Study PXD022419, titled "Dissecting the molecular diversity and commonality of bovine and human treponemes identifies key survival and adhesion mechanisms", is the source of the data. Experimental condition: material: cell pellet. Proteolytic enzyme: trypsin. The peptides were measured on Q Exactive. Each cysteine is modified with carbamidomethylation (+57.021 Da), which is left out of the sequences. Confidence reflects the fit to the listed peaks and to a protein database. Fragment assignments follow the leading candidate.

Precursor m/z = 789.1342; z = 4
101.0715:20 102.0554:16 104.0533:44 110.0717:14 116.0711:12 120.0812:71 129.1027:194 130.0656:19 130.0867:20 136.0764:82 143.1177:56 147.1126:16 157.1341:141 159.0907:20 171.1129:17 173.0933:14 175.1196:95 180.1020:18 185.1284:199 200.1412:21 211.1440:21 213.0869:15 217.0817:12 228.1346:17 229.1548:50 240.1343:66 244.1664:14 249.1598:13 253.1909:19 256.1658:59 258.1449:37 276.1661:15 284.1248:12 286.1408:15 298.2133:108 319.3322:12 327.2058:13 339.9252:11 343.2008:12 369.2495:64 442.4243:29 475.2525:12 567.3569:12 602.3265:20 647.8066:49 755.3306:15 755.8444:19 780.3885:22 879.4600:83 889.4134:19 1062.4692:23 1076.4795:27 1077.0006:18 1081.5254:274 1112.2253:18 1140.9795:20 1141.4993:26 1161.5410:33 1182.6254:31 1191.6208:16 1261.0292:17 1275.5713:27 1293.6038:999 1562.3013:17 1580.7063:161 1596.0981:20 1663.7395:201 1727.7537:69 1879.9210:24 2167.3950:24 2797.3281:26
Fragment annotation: 175.1196 y(1) | 879.4600 y(7) | 1081.5254 y(9) | 1293.6038 y(11) | 755.3306 y(13)^2 | 1580.7063 y(14) | 1727.7537 y(15) | 185.1284 b(2) | 298.2133 b(3) | 369.2495 b(4) | 1182.6254 b(12) | 1275.5713 y(11)-H2O | 1663.7395 y(15)-CH4SO | 157.1341 a(2) | 143.1177 int AV-CO | 171.1129 int AV | 173.0933 int AT | 213.0869 int DP | 217.0817 int TD | 240.1343 int EK-H2O | 256.1658 int AIA | 258.1449 int EK | 102.0554 immonium E | 104.0533 immonium M | 120.0812 immonium F
Suggested sequence: LAIALAEKEGADMLM[Oxidation]ATDPDSDRFACAVR [50%]; else LAIALAEKEGADM[Oxidation]LMATDPDSDRFACAVR [35%]
Localization is not certain.
Measured neutral mass: 3152.508 Da